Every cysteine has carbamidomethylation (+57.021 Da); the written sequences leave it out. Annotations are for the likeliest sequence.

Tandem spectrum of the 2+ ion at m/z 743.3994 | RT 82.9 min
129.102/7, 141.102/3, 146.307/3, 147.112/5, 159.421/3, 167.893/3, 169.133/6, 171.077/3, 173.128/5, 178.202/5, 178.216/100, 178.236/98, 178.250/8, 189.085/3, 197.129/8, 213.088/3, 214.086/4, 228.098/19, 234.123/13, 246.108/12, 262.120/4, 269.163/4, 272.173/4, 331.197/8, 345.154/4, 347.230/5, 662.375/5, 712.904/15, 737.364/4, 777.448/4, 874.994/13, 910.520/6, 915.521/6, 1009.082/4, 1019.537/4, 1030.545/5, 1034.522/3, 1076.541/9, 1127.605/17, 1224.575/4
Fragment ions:
- y1, 147.112
- y9, 915.521
- y10, 1030.545
- y11, 1127.605
- b2, 189.085
- b3, 246.108
- y1-H2O, 129.102
- b2-H2O, 171.077
- b3-H2O, 228.098
Best candidate: TSGLPDGGINSLINK
Confidence: very likely, 90%
Competing matches: n/a
Modifications: none; Calculated mass: 1484.7835 Da; Explained intensity: 18%; Bond coverage: 6 of 14; Neutral mass: 1484.784 Da

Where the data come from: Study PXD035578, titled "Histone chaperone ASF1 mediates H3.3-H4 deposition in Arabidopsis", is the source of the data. The analysed material came from Arabidopsis thaliana. Recorded for this sample: strain: Col-0; method: IP-MS, 140 min gradient, Orbitrap. The enzyme used for digestion was trypsin. The method of fragmentation was HCD.